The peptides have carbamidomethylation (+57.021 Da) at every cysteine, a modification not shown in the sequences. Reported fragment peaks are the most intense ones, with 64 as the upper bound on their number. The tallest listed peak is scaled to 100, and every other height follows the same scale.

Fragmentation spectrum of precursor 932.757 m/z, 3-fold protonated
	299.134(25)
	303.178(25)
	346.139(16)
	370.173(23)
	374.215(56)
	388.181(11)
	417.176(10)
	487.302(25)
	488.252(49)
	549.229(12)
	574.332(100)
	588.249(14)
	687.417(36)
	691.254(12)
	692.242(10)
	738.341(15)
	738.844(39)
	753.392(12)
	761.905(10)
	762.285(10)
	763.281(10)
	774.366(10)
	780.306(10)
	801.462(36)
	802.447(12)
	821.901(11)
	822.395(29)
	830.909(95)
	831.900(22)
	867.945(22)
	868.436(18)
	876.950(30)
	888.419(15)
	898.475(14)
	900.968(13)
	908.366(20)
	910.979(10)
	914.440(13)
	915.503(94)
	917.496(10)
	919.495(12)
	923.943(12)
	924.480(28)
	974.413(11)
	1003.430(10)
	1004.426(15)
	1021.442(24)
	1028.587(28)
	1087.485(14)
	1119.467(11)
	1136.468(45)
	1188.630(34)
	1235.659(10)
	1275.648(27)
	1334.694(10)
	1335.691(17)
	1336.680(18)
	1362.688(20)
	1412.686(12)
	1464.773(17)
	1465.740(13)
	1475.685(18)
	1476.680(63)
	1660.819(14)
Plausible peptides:
- ESFANCAQLDPSNSSCINNLSLAQR, probability 99%
Chemical formula: C113H182N36O43S2; Theoretical neutral mass: 2795.2603 Da; Explained intensity: 60%; Taxon: Myxococcus xanthus; Measured neutral mass: 2795.249 Da
Matched peaks:
y2 +QR: 303.178
y3 +A: 374.215
y4 +L: 487.302
y5 +S: 574.332
y6 +L: 687.417
y7 +N: 801.462
y8 +N: 915.503
y9 +I: 1028.587
y10 +C: 1188.630
y11 +S: 1275.648
y12 +S: 1362.688
y15 +PSN: 1660.819
y15 2+: 830.909
y16 2+ +D: 888.419
b5: 549.229
b7 +CA: 780.306
b8 +Q: 908.366
b9 +L: 1021.442
b10 +D: 1136.468
y8-NH3: 898.475
y15-H2O 2+: 821.901
y15-NH3 2+: 822.395
b3-H2O: 346.139
b4-H2O: 417.176
b6-H2O: 691.254
b6-NH3: 692.242
b7-H2O: 762.285
b7-NH3: 763.281
b9-H2O: 1003.430
b9-NH3: 1004.426
int(PSN): 299.134

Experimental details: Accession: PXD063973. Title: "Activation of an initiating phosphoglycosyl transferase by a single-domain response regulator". The origin of the sample is Myxococcus xanthus DK 1622. Sample details: strain: DK1622 background; material: cells. Digestion was done with trypsin. Recorded with HCD fragmentation (instrument: Orbitrap Exploris 480).